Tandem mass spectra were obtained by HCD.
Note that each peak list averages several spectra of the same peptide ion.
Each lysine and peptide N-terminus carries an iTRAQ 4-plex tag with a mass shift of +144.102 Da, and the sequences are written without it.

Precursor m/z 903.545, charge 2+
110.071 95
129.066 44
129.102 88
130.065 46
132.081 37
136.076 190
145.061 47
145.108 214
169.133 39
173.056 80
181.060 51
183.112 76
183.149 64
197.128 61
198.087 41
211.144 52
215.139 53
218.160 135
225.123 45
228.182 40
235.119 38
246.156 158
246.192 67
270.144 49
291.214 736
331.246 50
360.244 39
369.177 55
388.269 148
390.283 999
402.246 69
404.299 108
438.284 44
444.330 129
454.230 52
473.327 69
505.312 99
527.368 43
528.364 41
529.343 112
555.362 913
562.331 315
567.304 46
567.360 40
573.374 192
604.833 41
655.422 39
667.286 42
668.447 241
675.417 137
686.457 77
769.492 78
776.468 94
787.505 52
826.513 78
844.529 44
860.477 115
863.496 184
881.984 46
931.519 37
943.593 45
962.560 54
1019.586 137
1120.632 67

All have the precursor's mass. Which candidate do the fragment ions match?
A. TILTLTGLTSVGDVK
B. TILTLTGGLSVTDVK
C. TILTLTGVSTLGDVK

Option: C; peptide: TILTLTGVSTLGDVK.

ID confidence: confident
Fragment matches: 291.214 (y1 +K), 390.283 (y2 +V), 505.312 (y3 +D), 562.331 (y4 +G), 675.417 (y5 +L), 776.468 (y6 +T), 863.496 (y7 +S), 962.560 (y8 +V), 1019.586 (y9 +G), 1120.632 (y10 +T), 246.156 (b1 +T), 573.374 (b4 +ILT), 686.457 (b5 +L), 787.505 (b6 +T), 844.529 (b7 +G), 943.593 (b8 +V), 555.362 (b4-18), 668.447 (b5-18), 769.492 (b6-18), 826.513 (b7-18), 218.160 (a1), 331.246 (a2), 444.330 (a3), 145.061 (int GD-28), 173.056 (int GD), 197.128 (int LT-18), 215.139 (int LT), 145.108 (whole tag)